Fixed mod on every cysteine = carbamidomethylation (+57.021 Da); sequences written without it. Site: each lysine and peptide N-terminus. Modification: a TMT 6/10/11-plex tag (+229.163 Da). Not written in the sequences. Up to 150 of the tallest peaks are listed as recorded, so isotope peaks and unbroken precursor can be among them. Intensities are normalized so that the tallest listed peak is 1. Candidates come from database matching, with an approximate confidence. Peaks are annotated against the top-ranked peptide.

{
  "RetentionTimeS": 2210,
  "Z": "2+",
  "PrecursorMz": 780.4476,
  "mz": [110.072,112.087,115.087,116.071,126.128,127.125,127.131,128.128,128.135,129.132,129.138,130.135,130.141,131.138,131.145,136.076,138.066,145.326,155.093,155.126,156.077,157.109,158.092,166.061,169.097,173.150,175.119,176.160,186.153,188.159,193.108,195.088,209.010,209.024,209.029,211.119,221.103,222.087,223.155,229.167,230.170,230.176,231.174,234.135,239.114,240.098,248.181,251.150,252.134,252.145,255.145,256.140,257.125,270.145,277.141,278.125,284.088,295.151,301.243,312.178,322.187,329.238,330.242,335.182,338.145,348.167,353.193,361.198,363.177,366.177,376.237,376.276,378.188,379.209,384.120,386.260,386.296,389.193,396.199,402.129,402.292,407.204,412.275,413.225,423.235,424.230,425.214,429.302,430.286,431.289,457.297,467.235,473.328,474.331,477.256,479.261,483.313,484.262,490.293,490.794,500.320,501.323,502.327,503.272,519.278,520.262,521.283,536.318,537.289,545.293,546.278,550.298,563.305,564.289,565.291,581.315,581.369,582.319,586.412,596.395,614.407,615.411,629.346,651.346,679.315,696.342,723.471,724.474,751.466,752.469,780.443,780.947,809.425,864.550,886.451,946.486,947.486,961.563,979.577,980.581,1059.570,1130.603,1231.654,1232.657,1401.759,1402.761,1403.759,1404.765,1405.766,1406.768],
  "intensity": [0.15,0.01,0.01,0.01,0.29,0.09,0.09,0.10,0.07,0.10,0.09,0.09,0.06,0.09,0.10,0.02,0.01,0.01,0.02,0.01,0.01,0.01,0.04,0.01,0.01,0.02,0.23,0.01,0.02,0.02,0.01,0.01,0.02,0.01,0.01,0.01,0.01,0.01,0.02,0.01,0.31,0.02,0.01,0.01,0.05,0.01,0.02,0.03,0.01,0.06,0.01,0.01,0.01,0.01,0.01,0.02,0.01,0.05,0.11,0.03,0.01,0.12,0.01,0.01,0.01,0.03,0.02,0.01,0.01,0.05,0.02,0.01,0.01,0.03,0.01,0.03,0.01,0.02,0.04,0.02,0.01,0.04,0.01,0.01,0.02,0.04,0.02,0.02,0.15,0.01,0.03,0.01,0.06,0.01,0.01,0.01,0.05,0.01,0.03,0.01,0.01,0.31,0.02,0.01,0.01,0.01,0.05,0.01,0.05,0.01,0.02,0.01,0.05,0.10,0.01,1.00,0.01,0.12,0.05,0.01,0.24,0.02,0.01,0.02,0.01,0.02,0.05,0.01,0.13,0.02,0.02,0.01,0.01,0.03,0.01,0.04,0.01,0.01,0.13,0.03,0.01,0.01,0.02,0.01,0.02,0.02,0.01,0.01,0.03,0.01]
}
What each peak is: y1 at 175.12, y2 at 312.18, y3 at 413.23, y4 at 484.26, y5 at 581.32, y6 at 696.34, y7 at 809.43, y8 at 946.49, y9 at 1059.57, y10 at 1130.60, y11 at 1231.65, b1 at 329.24, b2 at 430.29, b3 at 501.32, b4 at 614.41, b5 at 751.47, b6 at 864.55, b7 at 979.58, b7^2+ at 490.29, y1-18 at 157.11, y1-17 at 158.09, y2-17 at 295.15, y3-17 at 396.20, y4-17 at 467.24, y5-18 at 563.31, y5-17 at 564.29, y6-17 at 679.32, y9-18^2+ at 521.28, b2-18 at 412.28, b3-18 at 483.31, b4-18 at 596.40, b7-18 at 961.56, a1 at 301.24, a2 at 402.29, a3 at 473.33, a4 at 586.41, a5 at 723.47, p^2+ at 780.44, internal PA at 169.10, internal TH-28 at 211.12, internal TH-18 at 221.10, internal IH-28 at 223.16, internal TH at 239.11, internal IH at 251.15, internal PAT-18 at 252.13, internal PAT at 270.15, internal AIH at 322.19, internal HID at 366.18, internal PATH at 407.20, internal TAIH at 423.24, internal IHID at 479.26, H immonium at 110.07, R-17 immonium at 112.09, tag ion at 230.17, reporter ion at 126.13, reporter ion at 127.13, reporter ion at 127.13, reporter ion at 128.13, reporter ion at 128.14, reporter ion at 129.13, reporter ion at 129.14, reporter ion at 130.14, reporter ion at 130.14, reporter ion at 131.14, reporter ion at 131.15, tag ion 13C at 231.17, b1 13C at 330.24, b2 13C at 431.29, a3 13C at 474.33, b7^2+ 13C at 490.79, b3 13C at 502.33, y5-17 13C at 565.29, y5 13C at 582.32, b4 13C at 615.41, a5 13C at 724.47, b5 13C at 752.47, p^2+ 13C at 780.95, y8 13C at 947.49, b7 13C at 980.58, y11 13C at 1232.66
Proposed sequence: VTAIHIDPATHR
Confidence: 99%
Calculated mass: 1558.8783 Da | Precursor mass error: +1.5 ppm | Bonds covered: 11 of 11 | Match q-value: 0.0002 | Protein: Fatty acid synthase (FASN, P49327) | Protein positions: 1052-1063 | Organism: Homo sapiens

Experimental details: The sample derives from Homo sapiens. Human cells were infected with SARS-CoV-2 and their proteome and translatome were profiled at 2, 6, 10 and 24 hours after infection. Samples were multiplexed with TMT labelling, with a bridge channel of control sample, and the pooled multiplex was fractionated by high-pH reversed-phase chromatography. Sample details: run type: fraction series; material: cells; fraction: 5. The peptides come from proteins digested with trypsin. Fragment spectra were generated by HCD and measured on Q Exactive HF.